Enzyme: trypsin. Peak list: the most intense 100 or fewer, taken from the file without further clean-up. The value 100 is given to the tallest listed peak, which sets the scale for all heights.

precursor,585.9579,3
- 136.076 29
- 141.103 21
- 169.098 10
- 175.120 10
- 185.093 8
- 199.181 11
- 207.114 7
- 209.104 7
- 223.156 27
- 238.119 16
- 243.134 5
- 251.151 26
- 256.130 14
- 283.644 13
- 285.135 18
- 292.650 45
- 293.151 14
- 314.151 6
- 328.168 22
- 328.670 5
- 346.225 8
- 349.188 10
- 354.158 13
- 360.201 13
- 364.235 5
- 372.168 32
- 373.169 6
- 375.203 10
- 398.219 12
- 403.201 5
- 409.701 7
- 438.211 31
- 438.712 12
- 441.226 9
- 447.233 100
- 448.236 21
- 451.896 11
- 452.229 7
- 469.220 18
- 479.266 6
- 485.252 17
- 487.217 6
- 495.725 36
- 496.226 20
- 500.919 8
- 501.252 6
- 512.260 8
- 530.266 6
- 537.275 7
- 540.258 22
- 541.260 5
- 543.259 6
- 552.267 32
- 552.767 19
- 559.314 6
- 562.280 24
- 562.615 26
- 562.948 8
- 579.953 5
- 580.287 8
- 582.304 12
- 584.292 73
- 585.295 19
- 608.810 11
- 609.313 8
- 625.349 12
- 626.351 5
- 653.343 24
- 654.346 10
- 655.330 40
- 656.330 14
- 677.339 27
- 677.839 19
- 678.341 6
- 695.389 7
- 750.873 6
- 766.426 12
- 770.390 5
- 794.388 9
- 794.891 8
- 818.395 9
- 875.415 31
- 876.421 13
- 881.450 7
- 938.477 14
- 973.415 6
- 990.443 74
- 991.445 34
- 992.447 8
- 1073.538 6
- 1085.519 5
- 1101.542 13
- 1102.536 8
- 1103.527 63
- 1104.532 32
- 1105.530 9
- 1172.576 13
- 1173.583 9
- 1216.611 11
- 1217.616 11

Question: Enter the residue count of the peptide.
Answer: 16 residues.

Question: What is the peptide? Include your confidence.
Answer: APSFHIIN(+0.98)GYAHSNAR (99%)

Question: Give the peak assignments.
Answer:
447.233,y4+
990.443,y9+
584.292,y5+
1103.527,y10+
292.650,y5++
655.330,y6+
495.725,y9++
991.445,y9+ M+1
1104.532,y10+ M+1
372.168,int(SFH)
552.267,y10++
875.415,y8+
438.211,y8++
136.076,Y immonium
677.339,y12++
223.156,int(HI-CO)
562.615,y15+++ M+1
251.151,int(HI)
562.280,y15+++
653.343,b6+
540.258,b5+
328.168,y6++
141.103,a2+
448.236,y4+ M+1
496.226,y9++ M+1
677.839,y12++ M+1
552.767,y10++ M+1
585.295,y5+ M+1
469.220,int(PSFH)
285.135,int(FH)
485.252,int(SFHI)
238.119,b3-H2O+
656.330,y6+ M+1
938.477,b9+
256.130,b3+
293.151,y5++ M+1
1172.576,b11+
876.421,y8+ M+1
283.644,y5-H2O++
360.201,y3+
354.158,int(SFH-H2O)
1101.542,b10+
398.219,int(FHI)
438.712,y8++ M+1
582.304,int(PSFHI)
625.349,a6+
766.426,b7+
1216.611,y11+
608.810,y11++
1217.616,y11+ M+1
169.098,b2+
175.120,y1+
654.346,b6+ M+1
375.203,a4+
794.388,y14++
1105.530,y10+ M+2
818.395,y7+
1173.583,b11+ M+1
1102.536,b10+ M+1
562.948,y15+++ M+2
580.287,prec-NH3+++
185.093,int(PS)
992.447,y9+ M+2
609.313,y11++ M+1
512.260,a5+
500.919,y13+++
794.891,y14++ M+1
209.104,int(AH)
409.701,y7++
695.389,int(PSFHII)
881.450,b8+
543.259,y10-H2O++
501.252,y13+++ M+1
678.341,y12++ M+2
973.415,y9-NH3+
750.873,y13++
479.266,int(HIIN(+0.98))
1073.538,a10+
487.217,y9-NH3++
373.169,int(SFH) M+1
541.260,b5+ M+1
403.201,b4+
579.953,prec-H2O+++
1085.519,y10-H2O+
364.235,int(HII)
626.351,a6+ M+1
328.670,y6++ M+1